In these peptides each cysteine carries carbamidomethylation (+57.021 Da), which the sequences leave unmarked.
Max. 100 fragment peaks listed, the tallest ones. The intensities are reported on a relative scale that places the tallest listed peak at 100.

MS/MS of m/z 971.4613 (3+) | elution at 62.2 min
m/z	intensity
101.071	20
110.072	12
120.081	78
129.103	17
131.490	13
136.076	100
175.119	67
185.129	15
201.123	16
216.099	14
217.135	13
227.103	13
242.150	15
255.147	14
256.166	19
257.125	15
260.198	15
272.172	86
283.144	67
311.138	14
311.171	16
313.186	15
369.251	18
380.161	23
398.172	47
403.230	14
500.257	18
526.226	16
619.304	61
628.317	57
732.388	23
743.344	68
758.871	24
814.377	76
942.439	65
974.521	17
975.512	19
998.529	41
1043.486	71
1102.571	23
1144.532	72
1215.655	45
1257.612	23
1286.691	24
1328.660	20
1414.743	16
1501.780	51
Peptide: YFSFFCYQLNTLALTTQADQNNPR
Assignment confidence: secure, 99%
Alternatives: none
Elemental formula: C131H190N34O40S; Theoretical neutral mass: 2911.3599 Da; Mass error: +0.7 ppm; Backbone bonds with an ion: 13 of 23; Protein: Large ribosomal subunit protein mL65 (MRPS30, Q9NP92); Order not shown by the fragments: Y1-F2, F4-L12
Ion assignments:
101.071  imm. Q
120.081  imm. F
136.076  imm. Y
175.119  y1
185.129  LA internal
216.099  NT internal
242.150  QL internal
255.147  y2-NH3
272.172  y2
283.144  a2
311.138  b2
380.161  b3-H2O
398.172  b3
500.257  y4
628.317  y5
743.344  y6
814.377  y7
942.439  y8
1043.486  y9
1144.532  y10
1257.612  y11
1328.660  y12

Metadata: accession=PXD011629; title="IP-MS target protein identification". Experimental condition: material: SDS-PAGE gel band of immunoprecipitate; treatment: immunoprecipitation with monoclonal antibody; extract: antibody pull-down, in-gel digest. The proteins had been digested by trypsin. Precursors were fragmented using HCD.